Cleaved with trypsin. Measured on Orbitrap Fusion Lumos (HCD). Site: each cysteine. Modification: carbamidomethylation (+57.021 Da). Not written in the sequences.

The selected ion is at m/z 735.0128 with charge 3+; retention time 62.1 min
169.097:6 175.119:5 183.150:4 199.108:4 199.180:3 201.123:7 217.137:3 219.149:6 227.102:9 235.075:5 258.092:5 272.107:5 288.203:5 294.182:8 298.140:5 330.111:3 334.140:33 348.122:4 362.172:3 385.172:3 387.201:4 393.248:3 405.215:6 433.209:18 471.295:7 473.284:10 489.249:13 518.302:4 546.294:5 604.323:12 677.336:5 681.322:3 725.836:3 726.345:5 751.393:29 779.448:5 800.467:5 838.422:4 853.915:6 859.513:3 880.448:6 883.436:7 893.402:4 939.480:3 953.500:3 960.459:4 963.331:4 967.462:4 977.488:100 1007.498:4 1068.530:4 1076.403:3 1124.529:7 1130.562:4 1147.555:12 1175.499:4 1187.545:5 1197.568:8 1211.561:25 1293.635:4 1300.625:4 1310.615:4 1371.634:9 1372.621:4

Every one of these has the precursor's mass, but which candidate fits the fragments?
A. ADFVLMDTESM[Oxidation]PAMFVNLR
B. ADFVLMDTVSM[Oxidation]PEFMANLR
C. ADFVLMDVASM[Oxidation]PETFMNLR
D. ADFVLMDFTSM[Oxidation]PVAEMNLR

Answer: B, ADFVLMDTVSM[Oxidation]PEFMANLR.

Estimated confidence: 0.99
Peak assignments: 977.49 y8; 334.14 b3; 751.39 y6; 1211.56 y10; 433.21 b4; 489.25 y8^2; 604.32 y5; 1147.56 y10-64; 473.28 y4; 227.10 internal PE; 201.12 internal TV; 1124.53 y9; 880.45 y7; 405.22 a4; 235.08 internal SM[Oxidation]; 288.20 y2; 546.29 b5; 677.34 b6; 175.12 y1; 348.12 internal MDT; 199.11 internal PE-28; 893.40 b8; 518.30 a5; 1310.62 y11; 960.46 y8-17; 362.17 internal DFV; 330.11 internal MDT-18